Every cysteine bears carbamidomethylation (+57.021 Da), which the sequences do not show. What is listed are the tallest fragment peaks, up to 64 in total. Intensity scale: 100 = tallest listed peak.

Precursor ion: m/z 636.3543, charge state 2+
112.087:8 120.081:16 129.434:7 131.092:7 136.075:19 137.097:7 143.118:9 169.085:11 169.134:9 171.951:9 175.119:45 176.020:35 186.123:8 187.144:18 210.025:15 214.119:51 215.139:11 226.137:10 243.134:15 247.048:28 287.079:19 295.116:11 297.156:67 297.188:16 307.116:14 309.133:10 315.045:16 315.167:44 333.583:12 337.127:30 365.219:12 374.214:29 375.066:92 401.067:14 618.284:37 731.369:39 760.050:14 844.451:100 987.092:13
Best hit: VNTILIEDAQR
Probability correct: 0.99
PTMs: none
Chemical formula: C54H94N16O19
Precursor mass error: +4.7 ppm
Share of listed intensity explained: 51%
Observed mass: 1270.694 Da
Order not shown by the fragments: V1-N2, E7-D8, A9-Q10
Interpreted peaks: 175.119: y1; 374.214: y3; 618.284: y5; 731.369: y6; 844.451: y7; 214.119: b2; 315.167: b3; 297.156: b3-H2O; 186.123: a2; 187.144: internal-TI-CO; 215.139: internal-TI; 243.134: internal-IE; 112.087: immonium R-NH3

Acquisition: The sample was obtained from Synechococcus elongatus PCC 7942 = FACHB-805. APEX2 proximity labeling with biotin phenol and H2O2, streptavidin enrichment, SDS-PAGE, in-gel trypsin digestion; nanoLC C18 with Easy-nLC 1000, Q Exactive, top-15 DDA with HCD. Recorded for this sample: strain: PCC 7942; material: cells; genotype: sucrose export strain (CscB-SPS); extract: streptavidin-enriched biotinylated proteins; comparison: NblS-APEX2 bait versus parent strain without fusion. enzyme=trypsin. Spectrometer: Q Exactive. Multiply charged fragments may be listed at their singly charged m/z, since the data were charge-deconvoluted.